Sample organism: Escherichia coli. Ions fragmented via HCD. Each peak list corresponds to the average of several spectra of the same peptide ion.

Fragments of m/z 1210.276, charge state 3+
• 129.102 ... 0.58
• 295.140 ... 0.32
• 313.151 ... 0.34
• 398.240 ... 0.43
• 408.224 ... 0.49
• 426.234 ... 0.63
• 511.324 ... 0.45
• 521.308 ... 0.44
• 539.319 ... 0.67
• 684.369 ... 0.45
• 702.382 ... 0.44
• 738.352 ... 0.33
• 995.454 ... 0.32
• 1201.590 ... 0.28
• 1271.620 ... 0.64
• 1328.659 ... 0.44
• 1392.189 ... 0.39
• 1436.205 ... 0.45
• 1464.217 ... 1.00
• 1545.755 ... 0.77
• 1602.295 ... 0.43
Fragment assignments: 1464.217 y29^2+ | 1545.755 y30^2+ | 539.319 b6 | 1271.620 y24^2+ | 426.234 b5 | 408.224 b5-H2O | 511.324 a6 | 684.369 b7-H2O | 702.382 b7 | 521.308 b6-H2O | 1602.295 y31^2+ | 398.240 a5 | 1392.189 y27^2+ | 313.151 b4 | 738.352 y7 | 995.454 y9 | 295.140 b4-H2O
Assignment: GPSALLYGSGALGGVISYDTVDAKDLLQEGQSSGFR [90%]
Molecular formula: C159H250N42O55
Theoretical neutral mass: 3627.8057 Da
Intensity explained: 83%
Order not fixed by the main ion series: G1-A4, G8-S9, G10-L12, G13-L27, Q28-E29, G30-R36